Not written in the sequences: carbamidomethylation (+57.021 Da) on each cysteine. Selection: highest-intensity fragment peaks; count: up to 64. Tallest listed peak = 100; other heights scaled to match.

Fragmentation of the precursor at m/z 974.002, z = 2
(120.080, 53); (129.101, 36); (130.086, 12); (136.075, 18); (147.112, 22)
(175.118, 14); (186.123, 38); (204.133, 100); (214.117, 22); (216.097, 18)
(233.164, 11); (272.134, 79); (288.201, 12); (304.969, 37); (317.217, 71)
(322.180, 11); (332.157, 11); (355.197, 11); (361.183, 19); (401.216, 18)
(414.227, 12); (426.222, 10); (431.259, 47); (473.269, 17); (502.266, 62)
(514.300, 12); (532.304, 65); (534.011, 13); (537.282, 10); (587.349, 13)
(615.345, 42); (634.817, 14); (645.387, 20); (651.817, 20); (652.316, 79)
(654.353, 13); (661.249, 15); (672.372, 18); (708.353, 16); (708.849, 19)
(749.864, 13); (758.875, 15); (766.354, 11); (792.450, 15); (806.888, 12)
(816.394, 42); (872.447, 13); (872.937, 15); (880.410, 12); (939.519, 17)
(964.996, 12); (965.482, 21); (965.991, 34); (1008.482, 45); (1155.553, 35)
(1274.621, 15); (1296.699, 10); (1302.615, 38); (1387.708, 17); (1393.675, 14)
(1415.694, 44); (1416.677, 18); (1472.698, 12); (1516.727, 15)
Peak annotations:
147.11,y1 +K
204.13,y2 +G
317.22,y3 +L
431.26,y4 +N
532.30,y5 +T
645.39,y6 +L
792.45,y7 +F
939.52,y8 +F
272.13,b2 +RD
537.28,b4 +HK
652.32,b5 +D
766.35,b6 +N
1008.48,b8 +LE
1155.55,b9 +F
1302.62,b10 +F
651.82,b10 2+
1415.69,b11 +L
708.35,b11 2+
1516.73,b12 +T
758.88,b12 2+
872.45,b14 2+ +NL
129.10,y1-H2O
130.09,y1-NH3
186.12,y2-H2O
414.23,y4-NH3
514.30,y5-H2O
1393.68,y12-NH3
749.86,b12-H2O 2+
806.89,b13-H2O 2+
1274.62,a10
1387.71,a11
965.00,precursor-H2O 2+
965.48,precursor-NH3 2+
216.10,int. TN
120.08,Imm-F
708.85,b11 2+ 13C
965.99,precursor-NH3 2+ 13C
Call: RDHKDNLEFFLTNLGK
Reliability: confident, 99%
Chemical formula: C87H135N25O26
Organism: Mus musculus
Measured neutral mass: 1945.989 Da
Residues the ladder does not order: R1-D2, H3-K4, L7-E8

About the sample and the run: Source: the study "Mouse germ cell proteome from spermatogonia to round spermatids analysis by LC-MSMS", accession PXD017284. The sample was prepared from Mus musculus. Sample conditions: material: male germ cells; fraction: fraction 4. Digestion enzyme: trypsin. Spectra were acquired by HCD fragmentation; the instrument was Q Exactive HF.